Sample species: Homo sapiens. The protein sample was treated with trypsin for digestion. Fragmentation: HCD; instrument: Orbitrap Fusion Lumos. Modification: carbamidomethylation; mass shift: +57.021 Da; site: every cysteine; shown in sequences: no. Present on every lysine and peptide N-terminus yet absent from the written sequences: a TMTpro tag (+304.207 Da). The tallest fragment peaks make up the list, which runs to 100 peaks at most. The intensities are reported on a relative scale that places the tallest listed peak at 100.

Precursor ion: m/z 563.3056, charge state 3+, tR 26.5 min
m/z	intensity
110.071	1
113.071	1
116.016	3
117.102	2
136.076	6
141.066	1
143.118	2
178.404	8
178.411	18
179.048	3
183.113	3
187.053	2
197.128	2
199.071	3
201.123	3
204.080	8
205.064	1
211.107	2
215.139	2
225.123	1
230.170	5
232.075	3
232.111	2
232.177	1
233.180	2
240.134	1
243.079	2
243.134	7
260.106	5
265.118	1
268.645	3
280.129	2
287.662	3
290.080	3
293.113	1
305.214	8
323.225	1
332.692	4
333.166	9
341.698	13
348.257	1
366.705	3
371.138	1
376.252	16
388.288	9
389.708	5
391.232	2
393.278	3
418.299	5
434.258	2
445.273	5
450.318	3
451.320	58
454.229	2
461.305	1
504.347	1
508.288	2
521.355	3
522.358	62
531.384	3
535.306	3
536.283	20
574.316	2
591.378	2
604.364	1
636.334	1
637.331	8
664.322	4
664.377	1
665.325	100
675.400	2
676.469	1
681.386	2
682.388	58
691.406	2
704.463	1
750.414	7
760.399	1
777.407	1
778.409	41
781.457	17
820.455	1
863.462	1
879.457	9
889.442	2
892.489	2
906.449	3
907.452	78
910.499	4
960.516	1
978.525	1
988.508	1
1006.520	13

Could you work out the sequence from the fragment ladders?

A precursor at m/z 563.3056 with charge 3+ means a neutral mass of 1686.895 Da.

y series, C-terminal residue first, counted from water plus a proton (19.018):
y1 451.320: +432.302 = K(+304.21)
y2 522.358: +71.038 = A
y3 682.388: +160.030 = C(+57.02)
y4 781.457: +99.069 = V
y5 910.499: +129.042 = E
Last y ion to MH+: 777.40 = a stretch that the mass alone does not identify

b-ion series, N-terminus onward, starting at 1.007 (a proton):
b1 376.252: +375.245 = A with the terminal +304.21
b2 536.283: +160.031 = C(+57.02)
b3 665.325: +129.042 = E
b4 778.409: +113.084 = L/I
b5 907.452: +129.043 = E
b6 1006.520: +99.068 = V
Mass difference, last b ion to MH+ minus H2O: 663.37 = a stretch that the mass alone does not identify

The peptide matched here is ACELEVCAK; its mass is calculated as 1686.893 Da. These steps cannot tell L from I.

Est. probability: 0.99
Matched peaks:
- y1, 451.320
- y2, 522.358
- y3, 682.388
- y3(2+), 341.698
- y4, 781.457
- y4(2+), 391.232
- y5, 910.499
- b1, 376.252
- b2, 536.283
- b3, 665.325
- b4, 778.409
- b5, 907.452
- b6, 1006.520
- y2-H2O, 504.347
- y3-H2O, 664.377
- y5-H2O, 892.489
- b4-H2O, 760.399
- b5-H2O, 889.442
- b6-H2O, 988.508
- a1, 348.257
- a2, 508.288
- a3, 637.331
- a4, 750.414
- a5, 879.457
- a6, 978.525
- internal CA-CO, 204.080
- internal EL-CO, 215.139
- internal EL-H2O, 225.123
- internal CA, 232.075
- internal VC-CO, 232.111
- internal EL, 243.134
- internal VC, 260.106
- internal CE, 290.080
- intact tag, 305.214